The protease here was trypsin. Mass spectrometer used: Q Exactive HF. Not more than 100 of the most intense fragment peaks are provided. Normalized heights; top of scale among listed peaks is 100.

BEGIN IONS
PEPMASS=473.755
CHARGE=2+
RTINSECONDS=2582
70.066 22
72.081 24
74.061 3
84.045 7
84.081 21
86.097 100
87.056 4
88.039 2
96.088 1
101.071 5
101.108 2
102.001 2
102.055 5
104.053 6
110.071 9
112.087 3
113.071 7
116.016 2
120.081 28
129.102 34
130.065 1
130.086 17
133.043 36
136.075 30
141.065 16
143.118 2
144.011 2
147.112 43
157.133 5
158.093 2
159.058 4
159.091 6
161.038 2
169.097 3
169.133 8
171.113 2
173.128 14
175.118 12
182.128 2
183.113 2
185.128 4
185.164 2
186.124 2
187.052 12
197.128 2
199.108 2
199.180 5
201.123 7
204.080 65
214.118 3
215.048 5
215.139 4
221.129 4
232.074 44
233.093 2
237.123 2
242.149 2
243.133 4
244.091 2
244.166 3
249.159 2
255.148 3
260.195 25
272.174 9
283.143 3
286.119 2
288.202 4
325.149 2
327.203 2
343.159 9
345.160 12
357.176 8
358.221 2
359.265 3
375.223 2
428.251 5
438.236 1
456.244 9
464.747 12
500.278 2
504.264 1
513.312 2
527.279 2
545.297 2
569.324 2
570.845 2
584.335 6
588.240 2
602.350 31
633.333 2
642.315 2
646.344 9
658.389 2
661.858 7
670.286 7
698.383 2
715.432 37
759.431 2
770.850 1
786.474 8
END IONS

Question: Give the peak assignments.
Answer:
y1	147.112
y2	260.195
y3	359.265
y5	602.350
y6	715.432
y6 2+	358.221
y7	786.474
b2	232.074
b3	345.160
b5	588.240
y1-H2O	129.102
y1-NH3	130.086
y5-H2O	584.335
b6-NH3	670.286
a1	133.043
a2	204.080
p-H2O 2+	464.747
internal AI-CO	157.133
internal AI	185.128
internal NV-CO	186.124
internal NV	214.118
internal IE-CO	215.139
internal IE	243.133
internal EN	244.091
internal ENV-H2O	325.149
internal NVL	327.203
internal ENV	343.159
internal IEN	357.176
internal IENV	456.244
immonium V	72.081
immonium E-H2O	84.045
immonium K-NH3	84.081
immonium L/I	86.097
immonium N	87.056
immonium K	101.108
immonium E	102.055

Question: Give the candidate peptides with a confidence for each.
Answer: C(cam)AIENVLK (high)

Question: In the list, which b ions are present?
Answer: b2, b3 and b5.

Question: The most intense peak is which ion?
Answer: The signal at m/z 86.097 is annotated immonium L/I: the immonium ion of leucine or isoleucine.

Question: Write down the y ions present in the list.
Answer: y1, y2, y3, y5, y6 and y7.

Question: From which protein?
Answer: inositol-3-phosphate synthase (100120488, A0A7M7G4S9), residues 489 to 496.